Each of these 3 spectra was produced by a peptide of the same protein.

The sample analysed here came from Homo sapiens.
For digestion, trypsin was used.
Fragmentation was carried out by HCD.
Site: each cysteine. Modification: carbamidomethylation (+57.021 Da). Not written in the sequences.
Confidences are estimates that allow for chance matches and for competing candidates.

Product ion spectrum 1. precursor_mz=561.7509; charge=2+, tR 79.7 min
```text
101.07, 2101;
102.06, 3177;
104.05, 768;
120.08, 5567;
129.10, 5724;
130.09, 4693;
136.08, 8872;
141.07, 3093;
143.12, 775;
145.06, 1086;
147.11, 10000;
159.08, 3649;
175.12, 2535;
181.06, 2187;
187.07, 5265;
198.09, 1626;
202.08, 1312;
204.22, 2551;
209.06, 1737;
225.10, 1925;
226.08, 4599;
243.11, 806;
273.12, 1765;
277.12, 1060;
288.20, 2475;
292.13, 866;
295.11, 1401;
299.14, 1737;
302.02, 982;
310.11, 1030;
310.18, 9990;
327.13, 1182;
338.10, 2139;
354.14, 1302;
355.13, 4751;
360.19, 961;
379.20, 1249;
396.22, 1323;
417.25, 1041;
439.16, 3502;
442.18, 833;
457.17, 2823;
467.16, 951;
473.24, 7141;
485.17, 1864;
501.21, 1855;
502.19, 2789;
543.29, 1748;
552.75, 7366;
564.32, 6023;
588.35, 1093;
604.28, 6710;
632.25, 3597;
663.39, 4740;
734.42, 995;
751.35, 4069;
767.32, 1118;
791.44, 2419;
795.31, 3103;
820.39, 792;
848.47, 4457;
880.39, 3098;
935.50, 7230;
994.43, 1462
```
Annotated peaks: 147.11 [y1+ +K] | 310.18 [y2+ +Y] | 473.24 [y3+ +Y] | 604.28 [y4+ +M] | 751.35 [y5+ +F] | 880.39 [y6+ +E] | 994.43 [y7+ +N] | 243.11 [b2+ +QN] | 129.10 [y1-H2O+] | 130.09 [y1-NH3+] | 225.10 [b2-H2O+] | 226.08 [b2-NH3+] | 354.14 [b3-H2O+] | 355.13 [b3-NH3+] | 501.21 [b4-H2O+] | 502.19 [b4-NH3+] | 632.25 [b5-H2O+] | 795.31 [b6-H2O+] | 101.07 [a1+] | 552.75 [precursor-H2O++] | 277.12 [int. EF] | 295.11 [int. MY] | 442.18 [int. FMY] | 102.06 [E immonium] | 104.05 [M immonium] | 120.08 [F immonium] | 136.08 [Y immonium]
Ranked matches: {"QNEFMYYK": "99%"}
Further peaks fit a co-eluting peptide: GESGGAVFLER (2+), giving 175.12 [y1+] | 187.07 [b2+] | 417.25 [y3+] | 564.32 [y4+] | 663.39 [y5+] | 734.42 [y6+] | 791.44 [y7+] | 848.47 [y8+] | 935.50 [y9+]

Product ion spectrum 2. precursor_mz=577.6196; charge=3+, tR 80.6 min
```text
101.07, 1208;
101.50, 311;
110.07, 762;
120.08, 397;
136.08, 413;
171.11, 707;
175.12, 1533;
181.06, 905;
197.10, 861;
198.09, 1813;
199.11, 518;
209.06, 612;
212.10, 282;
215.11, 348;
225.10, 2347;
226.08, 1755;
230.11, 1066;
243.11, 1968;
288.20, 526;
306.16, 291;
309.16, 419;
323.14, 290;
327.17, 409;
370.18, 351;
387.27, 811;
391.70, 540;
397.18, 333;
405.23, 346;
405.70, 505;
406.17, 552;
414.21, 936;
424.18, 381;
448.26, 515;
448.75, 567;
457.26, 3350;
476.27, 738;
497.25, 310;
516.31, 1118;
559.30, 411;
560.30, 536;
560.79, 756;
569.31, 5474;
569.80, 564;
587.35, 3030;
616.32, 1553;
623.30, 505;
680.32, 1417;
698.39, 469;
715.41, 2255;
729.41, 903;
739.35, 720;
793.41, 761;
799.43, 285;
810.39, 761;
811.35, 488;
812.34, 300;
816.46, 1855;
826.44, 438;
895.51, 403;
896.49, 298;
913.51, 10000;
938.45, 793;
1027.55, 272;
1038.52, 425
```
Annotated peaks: 175.12 [y1+ +R] | 306.16 [y2+ +M] | 405.23 [y3+ +V] | 476.27 [y4+ +A] | 623.30 [y5+ +M(+15.99)] | 680.32 [y6+ +G] | 793.41 [y7+ +L] | 414.21 [b3+ +LYH] | 739.35 [b6+ +PNN] | 370.18 [b6++] | 810.39 [b7+ +A] | 405.70 [b7++] | 938.45 [b8+ +Q] | 559.30 [y5-CH4SO+] | 616.32 [y6-CH4SO+] | 729.41 [y7-CH4SO+] | 397.18 [b7-NH3++] | 101.07 [Q immonium] | 110.07 [H immonium] | 136.08 [Y immonium]
Ranked matches: {"LYHPNNAQLGM(+15.99)AVMR": "99%"}

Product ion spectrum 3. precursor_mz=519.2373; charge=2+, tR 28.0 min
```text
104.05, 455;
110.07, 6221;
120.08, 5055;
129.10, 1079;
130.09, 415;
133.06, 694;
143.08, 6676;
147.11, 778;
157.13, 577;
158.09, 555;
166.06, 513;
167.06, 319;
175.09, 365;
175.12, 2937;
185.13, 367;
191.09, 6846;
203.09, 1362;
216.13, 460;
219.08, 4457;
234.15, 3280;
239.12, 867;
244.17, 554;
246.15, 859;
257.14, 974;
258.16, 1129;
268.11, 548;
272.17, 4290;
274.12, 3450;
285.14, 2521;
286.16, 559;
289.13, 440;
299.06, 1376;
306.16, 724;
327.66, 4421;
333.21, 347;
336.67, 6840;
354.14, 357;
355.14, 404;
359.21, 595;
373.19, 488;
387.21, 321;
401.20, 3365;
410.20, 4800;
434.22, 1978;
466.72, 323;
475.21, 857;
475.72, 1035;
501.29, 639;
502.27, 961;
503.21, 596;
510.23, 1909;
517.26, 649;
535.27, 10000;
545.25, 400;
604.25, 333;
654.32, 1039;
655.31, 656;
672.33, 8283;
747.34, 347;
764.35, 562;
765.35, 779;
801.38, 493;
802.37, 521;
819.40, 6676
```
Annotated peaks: 175.12 [y1+ +R] | 306.16 [y2+ +M] | 434.22 [y3+ +Q] | 535.27 [y4+ +T] | 672.33 [y5+ +H] | 336.67 [y5++] | 819.40 [y6+ +F] | 410.20 [y6++] | 475.72 [y7++ +M] | 219.08 [b2+ +SM] | 503.21 [b4+ +FH] | 604.25 [b5+ +T] | 158.09 [y1-NH3+] | 289.13 [y2-NH3+] | 517.26 [y4-H2O+] | 654.32 [y5-H2O+] | 327.66 [y5-H2O++] | 801.38 [y6-H2O+] | 802.37 [y6-NH3+] | 401.20 [y6-H2O++] | 466.72 [y7-H2O++] | 191.09 [a2+] | 475.21 [a4+] | 510.23 [precursor-H2O++] | 239.12 [int. HT] | 257.14 [int. FH-CO] | 285.14 [int. FH] | 104.05 [M immonium] | 110.07 [H immonium] | 120.08 [F immonium]
Ranked matches: {"SMFHTQMR": "99%"}

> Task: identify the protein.
Histone-lysine N-methyltransferase SMYD1 (SMYD1, Q8NB12).

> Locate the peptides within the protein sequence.
SMFHTQMR (226-233), LYHPNNAQLGMAVMR (384-398), QNEFMYYK (453-460).

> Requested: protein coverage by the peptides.
Residue count: 31 covered of 490 total (6%).